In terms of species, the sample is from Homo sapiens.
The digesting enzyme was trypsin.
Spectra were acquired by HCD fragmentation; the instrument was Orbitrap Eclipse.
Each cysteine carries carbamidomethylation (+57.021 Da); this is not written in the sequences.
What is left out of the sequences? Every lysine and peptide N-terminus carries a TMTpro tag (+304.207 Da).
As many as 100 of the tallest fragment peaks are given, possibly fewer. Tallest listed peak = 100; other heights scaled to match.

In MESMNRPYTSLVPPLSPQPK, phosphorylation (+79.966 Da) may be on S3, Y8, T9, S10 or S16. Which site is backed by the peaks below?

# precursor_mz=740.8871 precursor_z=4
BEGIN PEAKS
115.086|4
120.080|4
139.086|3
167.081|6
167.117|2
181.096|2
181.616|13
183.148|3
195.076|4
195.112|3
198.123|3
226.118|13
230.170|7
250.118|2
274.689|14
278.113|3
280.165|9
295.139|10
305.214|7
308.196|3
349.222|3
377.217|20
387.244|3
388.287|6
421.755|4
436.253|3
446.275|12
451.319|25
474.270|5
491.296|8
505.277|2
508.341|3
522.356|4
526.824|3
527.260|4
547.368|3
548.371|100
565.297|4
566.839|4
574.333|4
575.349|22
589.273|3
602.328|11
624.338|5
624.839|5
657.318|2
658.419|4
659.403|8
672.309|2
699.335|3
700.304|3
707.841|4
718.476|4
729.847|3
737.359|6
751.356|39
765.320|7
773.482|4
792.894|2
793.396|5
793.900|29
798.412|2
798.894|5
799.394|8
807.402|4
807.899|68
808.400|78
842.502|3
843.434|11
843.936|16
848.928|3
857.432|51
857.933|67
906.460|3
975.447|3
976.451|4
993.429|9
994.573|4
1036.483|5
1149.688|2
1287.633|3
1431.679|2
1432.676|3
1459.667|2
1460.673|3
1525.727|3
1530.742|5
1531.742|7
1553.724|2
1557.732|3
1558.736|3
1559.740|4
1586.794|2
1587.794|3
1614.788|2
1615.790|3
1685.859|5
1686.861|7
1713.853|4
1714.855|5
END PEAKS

It sits on S16: MESMNRPYTSLVPPLS[Phospho]PQPK. The site that agrees with b10(2+) at 751.356, b11(2+) at 807.899 and b12(2+) at 857.432 is S16 and not S10. The observation of b10(2+) at 751.356, b11(2+) at 807.899 and b12(2+) at 857.432 is consistent with S16 and inconsistent with T9. S16 fits b10(2+) at 751.356, b11(2+) at 807.899 and b12(2+) at 857.432; the alternative, Y8, fails to.

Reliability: 0.99
Marked peaks:
y2: 548.371
b11(2+) isotope: 808.400
b11(2+): 807.899
b12(2+) isotope: 857.933
b12(2+): 857.432
b10(2+): 751.356
y1: 451.319
y8-H3PO4(2+): 575.349
y2(2+): 274.689
internal PQ: 226.118
y3-NH3: 659.403
b11-H2O(2+) isotope: 799.394
intact tag: 305.214
a12 isotope: 1686.861
a12: 1685.859
b12 isotope: 1714.855
y8(2+) isotope: 624.839
b11-H2O(2+): 798.894
b6-NH3: 1036.483
y8(2+): 624.338
y5-H3PO4(2+): 421.755
b9(2+): 707.841
b6(2+): 527.260
y3-H2O: 658.419
y4: 773.482
b2: 565.297
b12: 1713.853
internal PPL: 308.196
internal PP: 195.112
internal PPLS[Phospho]PQ: 700.304
internal PQ-CO: 198.123
b1: 436.253
a11 isotope: 1587.794
y5-H3PO4: 842.502
y7-H3PO4(2+): 526.824
y4(2+): 387.244
b11 isotope: 1615.790
b8(2+): 657.318
internal PP-CO: 167.117
y8-H3PO4: 1149.688
a11: 1586.794
b11: 1614.788